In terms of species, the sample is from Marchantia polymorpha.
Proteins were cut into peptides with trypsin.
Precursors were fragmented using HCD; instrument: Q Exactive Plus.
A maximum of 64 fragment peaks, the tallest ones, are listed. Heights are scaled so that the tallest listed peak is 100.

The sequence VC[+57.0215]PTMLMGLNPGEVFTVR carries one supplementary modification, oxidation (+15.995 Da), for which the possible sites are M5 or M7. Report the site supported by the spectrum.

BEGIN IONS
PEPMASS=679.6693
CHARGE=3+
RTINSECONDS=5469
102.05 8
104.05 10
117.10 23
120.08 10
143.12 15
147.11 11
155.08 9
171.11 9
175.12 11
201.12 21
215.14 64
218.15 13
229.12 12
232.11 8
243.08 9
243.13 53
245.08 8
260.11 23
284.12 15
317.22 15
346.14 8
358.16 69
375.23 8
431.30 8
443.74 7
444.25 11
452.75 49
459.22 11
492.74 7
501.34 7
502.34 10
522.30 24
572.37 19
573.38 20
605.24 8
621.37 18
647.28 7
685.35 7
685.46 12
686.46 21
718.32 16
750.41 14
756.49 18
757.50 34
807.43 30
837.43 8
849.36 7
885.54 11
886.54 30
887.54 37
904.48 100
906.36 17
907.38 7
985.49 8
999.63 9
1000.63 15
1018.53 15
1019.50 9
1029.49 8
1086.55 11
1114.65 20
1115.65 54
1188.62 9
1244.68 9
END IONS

The observation of b5 at 605.24 and b6 at 718.32 is consistent with M5 and inconsistent with M7. Modified at M5: VC[+57.0215]PTM[+15.9949]LMGLNPGEVFTVR.

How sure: 0.98
Peak identities: y1 +R = 175.12, y3 +TV = 375.23, y4 +F = 522.30, y5 +V = 621.37, y6 +E = 750.41, y7 +G = 807.43, y8 +P = 904.48, y8^2 = 452.75, y9 +N = 1018.53, y11 +GL = 1188.62, b2 +VC[+57.0215] = 260.11, b5 +PTM[+15.9949] = 605.24, b6 +L = 718.32, b7 +M = 849.36, y8-H2O^2 = 443.74, a2 = 232.11, int PGE = 284.12, int PTM[+15.9949] = 346.14, int PTM[+15.9949]L = 459.22, int PTM[+15.9949]LMG = 647.28, immonium E = 102.05, immonium M = 104.05, immonium F = 120.08
Probably co-isolated: LEDLEAIAAIVAK [z=2] - y1 = 147.11, y2 = 218.15, b2 = 243.13, y3 = 317.22, b3 = 358.16, y5 = 501.34, y6 = 572.37, y7 = 685.46, y8 = 756.49, y9 = 885.54